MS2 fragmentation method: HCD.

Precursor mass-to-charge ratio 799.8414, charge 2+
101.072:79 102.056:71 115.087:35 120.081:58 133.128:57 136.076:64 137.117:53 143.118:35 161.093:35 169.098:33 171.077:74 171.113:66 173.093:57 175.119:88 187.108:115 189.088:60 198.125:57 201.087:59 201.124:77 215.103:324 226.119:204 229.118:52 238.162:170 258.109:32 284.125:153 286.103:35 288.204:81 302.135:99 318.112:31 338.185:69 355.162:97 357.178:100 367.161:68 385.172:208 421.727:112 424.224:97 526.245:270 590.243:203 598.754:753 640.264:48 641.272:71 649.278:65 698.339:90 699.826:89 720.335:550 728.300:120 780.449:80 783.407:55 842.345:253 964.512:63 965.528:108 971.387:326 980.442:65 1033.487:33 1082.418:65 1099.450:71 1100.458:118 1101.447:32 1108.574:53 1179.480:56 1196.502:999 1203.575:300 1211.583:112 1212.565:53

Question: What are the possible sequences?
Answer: VDSTPQENSDGMYR
Confidence in the match: secure, 99%
Not ruled out: -

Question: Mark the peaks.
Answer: Imm-Q (101.072) | Imm-E (102.056) | Imm-Y (136.076) | internal-ST-CO (161.093) | internal-ST-H2O (171.077) | y1+ (175.119) | a2+ (187.108) | internal-ST (189.088) | internal-PQ-CO (198.125) | b2+ (215.103) | internal-PQ (226.119) | internal-QE (258.109) | b3-H2O+ (284.125) | b3+ (302.135) | y2+ (338.185) | internal-PQE (355.162) | b4-H2O+ (385.172) | y4+ (526.245) | y10-NH3++ (590.243) | y10++ (598.754) | y5+ (641.272) | y11++ (649.278) | y6+ (728.300) | y7+ (842.345) | y8+ (971.387) | y9-NH3+ (1082.418) | y9+ (1099.450) | y10-NH3+ (1179.480) | y10+ (1196.502)

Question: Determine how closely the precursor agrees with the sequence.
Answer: The theoretical value, m/z 799.8412, yields a relative error of +0.2 ppm.

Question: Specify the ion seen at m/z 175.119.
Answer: It is y1+ at m/z 175.119: the last residue (R), charge 1+.

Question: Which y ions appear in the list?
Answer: y1, y2, y4, y5, y6, y7, y8, y9, y10 and y11.